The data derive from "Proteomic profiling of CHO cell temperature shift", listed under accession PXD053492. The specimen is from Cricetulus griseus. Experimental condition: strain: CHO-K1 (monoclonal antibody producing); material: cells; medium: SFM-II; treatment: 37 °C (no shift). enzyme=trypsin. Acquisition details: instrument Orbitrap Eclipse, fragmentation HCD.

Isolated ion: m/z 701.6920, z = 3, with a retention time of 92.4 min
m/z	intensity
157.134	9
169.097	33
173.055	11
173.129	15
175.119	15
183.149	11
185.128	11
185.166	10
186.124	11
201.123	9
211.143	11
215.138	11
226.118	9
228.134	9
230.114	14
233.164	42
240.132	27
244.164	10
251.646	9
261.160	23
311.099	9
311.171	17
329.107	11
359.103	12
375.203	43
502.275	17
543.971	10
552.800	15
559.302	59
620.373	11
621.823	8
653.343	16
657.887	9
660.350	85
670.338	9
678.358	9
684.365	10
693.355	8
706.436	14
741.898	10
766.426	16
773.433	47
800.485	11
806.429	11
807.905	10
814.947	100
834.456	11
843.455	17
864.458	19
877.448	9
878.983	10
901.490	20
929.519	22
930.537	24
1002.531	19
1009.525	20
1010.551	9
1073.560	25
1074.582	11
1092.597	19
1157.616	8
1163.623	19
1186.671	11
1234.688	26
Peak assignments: 175.119 (y1 +R), 502.275 (y4 +PVM), 251.646 (y4++), 559.302 (y5 +G), 660.350 (y6 +T), 773.433 (y7 +L), 901.490 (y8 +Q), 1002.531 (y9 +T), 1073.560 (y10 +A), 1186.671 (y11 +L), 657.887 (y12++ +K), 843.455 (y15++ +EEL), 878.983 (y16++ +A), 173.055 (b2 +GD), 834.456 (y15-H2O++), 329.107 (b4-H2O)
Suggested sequence: GDSSAEELKLATQLTGPVMR
Probability correct: 0.99
Mods: none
Share of listed intensity explained: 32%
Cleavages seen: 13 of 19
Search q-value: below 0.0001
Residues the ladder does not order: G1-D2, E6-L8, P17-M19